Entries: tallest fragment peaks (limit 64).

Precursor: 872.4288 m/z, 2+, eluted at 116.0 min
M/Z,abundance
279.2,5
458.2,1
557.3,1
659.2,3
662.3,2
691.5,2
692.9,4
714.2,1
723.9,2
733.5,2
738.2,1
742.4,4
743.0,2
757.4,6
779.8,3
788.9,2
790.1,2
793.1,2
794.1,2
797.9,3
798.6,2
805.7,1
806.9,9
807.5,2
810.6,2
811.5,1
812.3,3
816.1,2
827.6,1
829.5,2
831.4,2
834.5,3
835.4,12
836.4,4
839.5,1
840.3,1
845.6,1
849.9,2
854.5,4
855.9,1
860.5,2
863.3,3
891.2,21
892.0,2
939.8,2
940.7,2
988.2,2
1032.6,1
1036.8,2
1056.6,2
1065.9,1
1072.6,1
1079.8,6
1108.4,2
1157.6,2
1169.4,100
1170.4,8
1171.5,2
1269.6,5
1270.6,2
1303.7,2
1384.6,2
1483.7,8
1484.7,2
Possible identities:
- VADTSLTDMHVVDVEL | 90%
Modifications: none
Molecular formula: C74H122N18O28S
Theoretical neutral mass: 1742.8397 Da
Mass error: +1.9 ppm
Intensity explained: 12%
Protein match: Aspartate dehydrogenase domain-containing protein (ASPDH, A6ND91)
Residues: 214-229
Taxon: Homo sapiens
Neutral mass: 1742.843 Da
Order not fixed by the main ion series: V1-M9, H10-V12
Fragment annotation: b13^2+ at 692.9, b14^2+ at 742.4, b15^2+ at 806.9, y7 at 810.6, y7 iso1 at 811.5, b12 at 1269.6, b14 at 1483.7, b14 iso1 at 1484.7

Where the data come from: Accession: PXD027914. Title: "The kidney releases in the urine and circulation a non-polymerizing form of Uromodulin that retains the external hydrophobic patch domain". Sample origin: Homo sapiens. Experimental condition: method: Orbitrap Fusion Lumos, chymotrypsin digest, CID. Proteins were proteolysed with chymotrypsin. Note that fragmentation was by CID. Fragments were measured at unit resolution, so match them within 0.5 m/z.